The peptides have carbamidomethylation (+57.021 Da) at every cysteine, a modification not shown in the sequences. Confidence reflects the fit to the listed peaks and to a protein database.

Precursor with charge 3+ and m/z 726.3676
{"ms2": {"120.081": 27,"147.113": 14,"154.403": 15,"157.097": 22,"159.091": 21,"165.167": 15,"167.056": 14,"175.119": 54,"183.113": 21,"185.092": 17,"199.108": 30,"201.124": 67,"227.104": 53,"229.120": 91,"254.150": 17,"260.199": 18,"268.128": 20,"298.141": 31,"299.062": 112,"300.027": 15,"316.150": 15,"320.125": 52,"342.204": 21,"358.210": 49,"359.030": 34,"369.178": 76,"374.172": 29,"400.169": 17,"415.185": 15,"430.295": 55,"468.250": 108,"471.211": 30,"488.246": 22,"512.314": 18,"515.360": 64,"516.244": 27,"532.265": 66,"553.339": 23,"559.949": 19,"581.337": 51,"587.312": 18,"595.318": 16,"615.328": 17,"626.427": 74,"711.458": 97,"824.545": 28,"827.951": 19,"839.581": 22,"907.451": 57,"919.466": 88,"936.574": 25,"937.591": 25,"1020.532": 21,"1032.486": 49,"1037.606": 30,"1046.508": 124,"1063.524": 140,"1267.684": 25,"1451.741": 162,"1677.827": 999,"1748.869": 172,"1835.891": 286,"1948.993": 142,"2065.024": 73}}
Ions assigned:
y1	175.119
y3	430.295
y8	1063.524
y8++	532.265
y12	1451.741
y14	1677.827
y15	1748.869
y16	1835.891
y17	1948.993
b2	229.120
b3	342.204
y8-NH3	1046.508
a2	201.124
internal PE-CO	199.108
internal PE	227.104
internal APE	298.141
internal DLS	316.150
internal PEF	374.172
internal PEFAA	516.244
F immonium	120.081
Peptide call: LDLSAPEFAAVPYEEDRVR, secure, 99%
Chemical formula: C97H149N25O32; Monoisotopic mass: 2176.0800 Da; Precursor error: +0.4 ppm; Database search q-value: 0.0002; Source protein: Pre-mRNA-processing factor 40 homolog A isoform X1 (LOC113497376, A0A7E5VX70); Position in protein: 643-661; Protein's organism: Trichoplusia ni; Precursor neutral mass: 2176.081 Da

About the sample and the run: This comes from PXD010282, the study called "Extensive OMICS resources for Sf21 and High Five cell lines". Organisms in this study: Spodoptera frugiperda and Trichoplusia ni. Conditions of this sample: strain: High Five; material: cells; extract: tryptic peptides, high pH reversed-phase prefractionated; method: MaxQuant Andromeda peak list, HCD FTMS. Proteolysis was carried out with trypsin. These are deconvoluted peaks, so an ion of higher charge, the precursor included, can appear at its 1+ m/z.